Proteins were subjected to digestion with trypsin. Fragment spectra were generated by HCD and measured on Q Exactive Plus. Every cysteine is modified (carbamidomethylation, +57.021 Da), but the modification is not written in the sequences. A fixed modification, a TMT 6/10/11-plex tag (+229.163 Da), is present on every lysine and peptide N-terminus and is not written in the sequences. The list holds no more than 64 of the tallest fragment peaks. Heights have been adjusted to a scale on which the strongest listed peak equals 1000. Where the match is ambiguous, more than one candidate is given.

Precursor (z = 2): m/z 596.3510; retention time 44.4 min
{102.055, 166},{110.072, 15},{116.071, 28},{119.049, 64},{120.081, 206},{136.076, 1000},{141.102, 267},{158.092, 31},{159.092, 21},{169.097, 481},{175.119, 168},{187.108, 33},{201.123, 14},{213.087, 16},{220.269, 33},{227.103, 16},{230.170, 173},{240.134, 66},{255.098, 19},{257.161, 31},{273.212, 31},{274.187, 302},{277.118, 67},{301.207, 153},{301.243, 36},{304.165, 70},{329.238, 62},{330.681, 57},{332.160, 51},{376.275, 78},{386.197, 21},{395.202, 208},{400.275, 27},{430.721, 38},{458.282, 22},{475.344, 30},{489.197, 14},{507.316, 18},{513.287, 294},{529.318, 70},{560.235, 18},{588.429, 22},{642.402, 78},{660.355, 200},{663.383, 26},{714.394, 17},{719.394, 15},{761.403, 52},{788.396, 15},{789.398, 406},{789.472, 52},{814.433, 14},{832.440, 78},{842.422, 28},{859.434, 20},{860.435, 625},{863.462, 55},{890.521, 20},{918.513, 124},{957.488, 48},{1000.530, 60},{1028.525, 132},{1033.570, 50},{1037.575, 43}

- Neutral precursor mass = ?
  1190.687 Da, from (m/z − 1.00728) × 2.

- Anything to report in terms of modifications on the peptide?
  No, none.

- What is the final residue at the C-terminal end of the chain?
  Arginine, R.

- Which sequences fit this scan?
  1) VAELFEVR	0.99

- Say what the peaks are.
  {"175.119": "y1", "274.187": "y2", "663.383": "y5", "863.462": "y7", "329.238": "b1", "400.275": "b2", "529.318": "b3", "642.402": "b4", "789.472": "b5", "918.513": "b6", "158.092": "y1-NH3", "257.161": "y2-NH3", "301.243": "a1", "890.521": "a6", "102.055": "immonium E", "120.081": "immonium F", "230.170": "whole tag"}

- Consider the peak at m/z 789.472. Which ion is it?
  It is b5 at m/z 789.472: the first 5 residues (VAELF), charge 1+.

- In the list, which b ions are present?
  b1, b2, b3, b4, b5 and b6.

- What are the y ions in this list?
  y1, y2, y5 and y7.

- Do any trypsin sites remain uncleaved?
  The peptide contains none.